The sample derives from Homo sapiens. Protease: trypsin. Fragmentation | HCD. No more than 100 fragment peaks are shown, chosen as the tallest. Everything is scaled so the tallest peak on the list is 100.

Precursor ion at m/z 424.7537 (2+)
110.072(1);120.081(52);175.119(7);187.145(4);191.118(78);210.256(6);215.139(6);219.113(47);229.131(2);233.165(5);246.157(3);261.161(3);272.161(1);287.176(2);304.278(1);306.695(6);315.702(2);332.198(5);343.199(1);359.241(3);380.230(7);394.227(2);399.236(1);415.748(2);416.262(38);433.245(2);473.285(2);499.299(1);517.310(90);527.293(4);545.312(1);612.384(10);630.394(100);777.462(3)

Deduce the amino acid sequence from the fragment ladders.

The precursor has m/z 424.7537 and charge 2+, which gives a neutral mass of 847.493 Da.

y ions: C-terminus first, starting mass water plus a proton (19.018):
y1 175.119: +156.101 = R
y2 246.157: +71.038 = A
y3 359.241: +113.084 = L/I
y4 416.262: +57.021 = G
y5 517.310: +101.048 = T
y6 630.394: +113.084 = L/I
y7 777.462: +147.068 = F
How far from the last y ion to MH+? 71.04 = A

With a proton (1.007) as the starting point, the b ladder from the N-terminus reads:
b2 219.113: +218.106 = a gap, perhaps A + F
b3 332.198: +113.085 = L/I
b4 433.245: +101.047 = T

Assigned peptide AFLTGLAR, theoretical mass 847.492 Da. Caveat: nothing in these steps tells L from I.

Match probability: 99%
Identified fragments: 120.081 is Imm-F, 175.119 is y1, 187.145 is internal LT-CO, 191.118 is a2, 215.139 is internal LT, 219.113 is b2, 229.131 is y2-NH3, 233.165 is internal FL-CO, 246.157 is y2, 261.161 is internal FL, 272.161 is internal LTG, 306.695 is y6-H2O 2+, 315.702 is y6 2+, 332.198 is b3, 343.199 is internal TGLA, 359.241 is y3, 380.230 is y7-H2O 2+, 399.236 is y4-NH3, 415.748 is p-H2O 2+, 416.262 is y4, 433.245 is b4, 499.299 is y5-H2O, 517.310 is y5, 612.384 is y6-H2O, 630.394 is y6, 777.462 is y7